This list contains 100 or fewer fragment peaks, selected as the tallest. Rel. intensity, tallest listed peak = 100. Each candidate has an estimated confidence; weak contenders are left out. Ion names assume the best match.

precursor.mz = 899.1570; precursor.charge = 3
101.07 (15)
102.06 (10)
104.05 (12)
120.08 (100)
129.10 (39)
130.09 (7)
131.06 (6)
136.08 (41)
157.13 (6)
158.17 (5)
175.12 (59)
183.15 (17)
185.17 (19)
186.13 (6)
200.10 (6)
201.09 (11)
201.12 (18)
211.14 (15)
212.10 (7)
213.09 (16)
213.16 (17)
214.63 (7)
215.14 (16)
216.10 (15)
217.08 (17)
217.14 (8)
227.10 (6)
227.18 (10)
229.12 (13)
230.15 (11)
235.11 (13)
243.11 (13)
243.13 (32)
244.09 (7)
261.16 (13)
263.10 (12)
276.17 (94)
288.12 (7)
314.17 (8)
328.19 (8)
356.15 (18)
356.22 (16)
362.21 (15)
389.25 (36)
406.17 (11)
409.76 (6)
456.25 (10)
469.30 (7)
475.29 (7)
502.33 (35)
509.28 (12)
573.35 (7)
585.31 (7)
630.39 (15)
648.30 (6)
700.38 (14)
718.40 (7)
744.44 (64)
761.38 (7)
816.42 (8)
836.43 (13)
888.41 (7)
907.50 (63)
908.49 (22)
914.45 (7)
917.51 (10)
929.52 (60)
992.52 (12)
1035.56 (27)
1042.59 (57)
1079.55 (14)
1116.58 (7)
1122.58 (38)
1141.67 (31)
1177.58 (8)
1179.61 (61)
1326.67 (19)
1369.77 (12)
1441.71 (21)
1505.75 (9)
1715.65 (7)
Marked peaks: 175.12: y1; 276.17: y2; 389.25: y3; 502.33: y4; 630.39: y5; 744.44: y6; 907.50: y7; 1035.56: y8; 1122.58: y9; 1179.61: y10; 1326.67: y11; 1441.71: y12; 230.15: b2; 816.42: b7; 929.52: b8; 1042.59: b9; 1141.67: b10; 1369.77: b12; 186.13: y3-H2O^2+; 509.28: y8-H2O^2+; 456.25: b8-H2O^2+; 185.17: internal LV-CO; 201.12: internal LD-CO; 213.16: internal LV; 215.14: internal IT; 216.10: internal SQ; 227.18: internal IL; 229.12: internal LD; 235.11: internal DF-CO; 243.11: internal NQ; 244.09: internal NE; 263.10: internal DF; 328.19: internal VLD; 101.07: imm. Q; 102.06: imm. E; 104.05: imm. M; 120.08: imm. F; 136.08: imm. Y
Assignment: TKLVNEMILVLDFGSQYNQLITR
Reliability: very strong, 98%
Elemental formula: C121H199N31O36S
Error: +2.9 ppm
Explained intensity: 69%
Bonds covered: 17 of 22
Protein match: GMP synthase [glutamine-hydrolyzing] (guaA, P29727)
Organism: Bacillus subtilis
Order not fixed by the main ion series: T1-K2, L3-M7

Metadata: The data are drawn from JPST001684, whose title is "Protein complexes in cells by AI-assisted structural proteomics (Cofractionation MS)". Material from Bacillus subtilis subsp. subtilis str. 168 was analysed. Recorded for this sample: strain: 168. Proteins were proteolysed with trypsin. Note that the instrument was Q Exactive.